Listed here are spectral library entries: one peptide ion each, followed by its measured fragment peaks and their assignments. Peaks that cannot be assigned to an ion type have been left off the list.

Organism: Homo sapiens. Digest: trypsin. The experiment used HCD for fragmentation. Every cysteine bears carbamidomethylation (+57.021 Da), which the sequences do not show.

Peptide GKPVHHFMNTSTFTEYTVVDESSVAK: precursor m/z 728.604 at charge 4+
102.055 13 imm E
120.081 22 imm F
129.102 46 y1-H2O
136.076 87 imm Y
147.113 14 y1
186.124 20 b2
201.124 9 y2-NH3
218.150 13 y2
231.098 9 int(TE)
247.108 15 int(YT-H2O)
265.118 8 int(YT)
317.218 8 y3
404.251 9 y4
491.283 12 y5
620.326 23 y6
669.325 13 b12++
733.852 8 b13-H2O++
735.353 76 y7
742.859 19 b13++
784.379 22 b14-H2O++
784.879 24 b14-H2O++ 13C
793.384 25 b14++
834.421 100 y8
848.900 27 b15-H2O++
857.905 54 b15++
933.490 37 y9
939.436 16 b16++
980.955 35 b17-H2O++
989.962 10 b17++
1030.987 7 b18-NH3++
1034.540 26 y10
1197.606 8 y11
Confidence: 99%